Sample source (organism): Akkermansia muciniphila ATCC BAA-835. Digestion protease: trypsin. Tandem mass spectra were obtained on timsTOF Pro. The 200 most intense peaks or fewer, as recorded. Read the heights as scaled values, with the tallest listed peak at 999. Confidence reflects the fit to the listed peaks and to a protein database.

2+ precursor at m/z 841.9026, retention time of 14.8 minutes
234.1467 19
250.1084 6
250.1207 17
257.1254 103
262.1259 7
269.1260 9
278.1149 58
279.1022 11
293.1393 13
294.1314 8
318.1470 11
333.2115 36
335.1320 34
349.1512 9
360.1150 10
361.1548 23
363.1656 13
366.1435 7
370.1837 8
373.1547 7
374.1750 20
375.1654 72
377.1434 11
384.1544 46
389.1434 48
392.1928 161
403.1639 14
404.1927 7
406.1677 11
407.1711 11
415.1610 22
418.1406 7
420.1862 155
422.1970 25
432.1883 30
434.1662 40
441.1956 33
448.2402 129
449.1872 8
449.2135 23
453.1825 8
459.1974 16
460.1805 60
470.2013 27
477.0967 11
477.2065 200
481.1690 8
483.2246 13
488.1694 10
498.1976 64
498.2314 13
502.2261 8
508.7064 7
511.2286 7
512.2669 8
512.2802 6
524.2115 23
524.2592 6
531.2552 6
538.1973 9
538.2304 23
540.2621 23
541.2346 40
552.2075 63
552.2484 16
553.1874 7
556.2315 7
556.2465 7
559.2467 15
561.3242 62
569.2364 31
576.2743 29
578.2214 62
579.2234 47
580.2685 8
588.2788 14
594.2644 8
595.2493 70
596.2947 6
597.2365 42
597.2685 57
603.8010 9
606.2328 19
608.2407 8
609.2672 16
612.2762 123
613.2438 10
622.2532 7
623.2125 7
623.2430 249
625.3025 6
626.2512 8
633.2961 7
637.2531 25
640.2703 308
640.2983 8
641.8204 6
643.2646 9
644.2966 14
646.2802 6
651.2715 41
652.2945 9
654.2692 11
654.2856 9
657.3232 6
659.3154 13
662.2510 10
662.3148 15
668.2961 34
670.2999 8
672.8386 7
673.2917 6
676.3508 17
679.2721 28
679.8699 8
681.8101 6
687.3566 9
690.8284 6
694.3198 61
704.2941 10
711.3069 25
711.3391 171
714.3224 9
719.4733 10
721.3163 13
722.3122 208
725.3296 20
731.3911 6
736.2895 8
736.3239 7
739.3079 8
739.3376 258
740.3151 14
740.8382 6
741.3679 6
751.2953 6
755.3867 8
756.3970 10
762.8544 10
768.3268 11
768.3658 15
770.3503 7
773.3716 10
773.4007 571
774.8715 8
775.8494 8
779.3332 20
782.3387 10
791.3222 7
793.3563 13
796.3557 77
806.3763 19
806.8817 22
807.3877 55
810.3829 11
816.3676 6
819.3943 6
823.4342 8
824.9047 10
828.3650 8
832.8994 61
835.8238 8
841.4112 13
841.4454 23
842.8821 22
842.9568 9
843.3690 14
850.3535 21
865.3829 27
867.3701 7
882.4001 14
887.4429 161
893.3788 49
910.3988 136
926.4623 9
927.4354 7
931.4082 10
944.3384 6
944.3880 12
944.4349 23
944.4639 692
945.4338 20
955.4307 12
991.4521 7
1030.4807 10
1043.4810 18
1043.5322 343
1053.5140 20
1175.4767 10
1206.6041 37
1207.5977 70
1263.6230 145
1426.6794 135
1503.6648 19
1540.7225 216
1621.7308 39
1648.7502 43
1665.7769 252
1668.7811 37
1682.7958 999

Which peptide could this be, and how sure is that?
AANYGYVGNPDLDVSK
Est. probability: 99%
Other contenders: -

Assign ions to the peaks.
234.15: y2
257.13: b3
269.13: int. GNP
278.11: int. NY
333.21: y3
335.13: int. NYG
349.15: int. ANY
384.15: int. YGY
392.19: a4
403.16: b4-NH3
406.17: int. ANYG
420.19: b4
441.20: int. PDLD
448.24: y4
449.21: a5
459.20: b5-H2O
460.18: b5-NH3
477.21: b5
483.22: int. YGYV
498.20: int. NYGY
540.26: int. PDLDV
561.32: y5
603.80: y11 2+
612.28: a6
622.25: b6-H2O
623.24: b6-NH3
640.27: b6
659.32: y6-NH3
676.35: y6
711.34: a7
722.31: b7-NH3
739.34: b7
755.39: y7-H2O
768.37: a8
773.40: y7
779.33: b8-NH3
796.36: b8
806.38: y15 2+
806.88: y15 2+ iso1
832.90: precursor-H2O 2+
887.44: y8
893.38: b9-NH3
910.40: b9
926.46: y9-H2O
927.44: y9-NH3
944.46: y9
1043.53: y10
1206.60: y11
1263.62: y12
1426.68: y13
1540.72: y14
1682.80: precursor

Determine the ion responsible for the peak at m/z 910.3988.
The m/z 910.3988 peak is b9, meaning the first 9 residues (AANYGYVGN), charge 1+.

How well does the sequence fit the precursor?
The m/z should be 841.9047 in theory, so the error is -2.4 ppm.

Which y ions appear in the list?
y2, y3, y4, y5, y6, y7, y8, y9, y10, y11, y12, y13, y14 and y15.

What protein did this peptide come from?
TonB-dependent receptor (Amuc_1684, B2UM58), residues 460 to 475.